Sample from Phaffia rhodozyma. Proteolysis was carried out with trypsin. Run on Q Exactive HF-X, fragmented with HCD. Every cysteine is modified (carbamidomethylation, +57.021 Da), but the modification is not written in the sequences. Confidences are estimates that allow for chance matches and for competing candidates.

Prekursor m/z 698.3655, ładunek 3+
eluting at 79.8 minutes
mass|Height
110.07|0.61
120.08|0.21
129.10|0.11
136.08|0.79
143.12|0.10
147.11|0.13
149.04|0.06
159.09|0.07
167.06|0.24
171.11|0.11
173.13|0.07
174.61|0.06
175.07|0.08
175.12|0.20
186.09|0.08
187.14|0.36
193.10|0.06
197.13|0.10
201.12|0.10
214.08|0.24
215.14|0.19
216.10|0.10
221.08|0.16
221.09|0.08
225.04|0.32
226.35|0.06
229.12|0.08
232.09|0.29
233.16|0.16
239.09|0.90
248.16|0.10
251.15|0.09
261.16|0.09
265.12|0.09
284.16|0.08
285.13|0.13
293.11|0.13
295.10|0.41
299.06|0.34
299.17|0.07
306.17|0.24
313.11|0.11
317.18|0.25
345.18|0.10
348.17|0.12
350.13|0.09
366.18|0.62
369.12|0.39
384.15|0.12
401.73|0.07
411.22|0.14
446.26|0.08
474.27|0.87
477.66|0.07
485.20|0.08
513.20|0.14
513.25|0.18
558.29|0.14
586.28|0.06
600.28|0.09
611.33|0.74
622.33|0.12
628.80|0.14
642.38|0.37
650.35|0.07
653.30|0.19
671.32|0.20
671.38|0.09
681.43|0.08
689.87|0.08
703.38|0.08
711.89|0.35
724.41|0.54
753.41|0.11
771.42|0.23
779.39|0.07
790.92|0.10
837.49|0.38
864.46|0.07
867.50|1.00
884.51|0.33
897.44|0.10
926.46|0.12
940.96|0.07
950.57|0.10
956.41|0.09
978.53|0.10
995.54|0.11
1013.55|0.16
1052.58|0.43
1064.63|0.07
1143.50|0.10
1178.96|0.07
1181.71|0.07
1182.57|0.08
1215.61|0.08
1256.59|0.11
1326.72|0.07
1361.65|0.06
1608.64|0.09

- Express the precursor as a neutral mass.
  First m/z − 1.00728, then × 3: 2092.075 Da.

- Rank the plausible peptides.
  DLHFSAPSSSNLLIHPTTR
Probability: 0.99

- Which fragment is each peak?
  175.12 = y(1), 474.27 = y(4), 611.33 = y(5), 306.17 = y(5)^2, 724.41 = y(6), 837.49 = y(7), 950.57 = y(8), 1064.63 = y(9), 711.89 = y(13)^2, 790.92 = y(15)^2, 864.46 = y(16)^2, 622.33 = y(17)^3, 229.12 = b(2), 366.18 = b(3), 513.25 = b(4), 600.28 = b(5), 671.32 = b(6), 1143.50 = b(11), 1256.59 = b(12), 628.80 = b(12)^2, 703.38 = y(13)-NH3^2, 348.17 = b(3)-H2O, 653.30 = b(6)-H2O, 201.12 = a(2), 586.28 = internal-PSSSNL, 110.07 = imm(H), 120.08 = imm(F)
Probable co-eluting peptide: SSGLGQPVLFYTK/2 at m/z 698.88, with 147.11 = y(1), 175.07 = b(2), 232.09 = b(3), 248.16 = y(2), 345.18 = b(4), 411.22 = y(3), 558.29 = y(4), 671.38 = y(5), 867.50 = y(7), 1052.58 = y(9)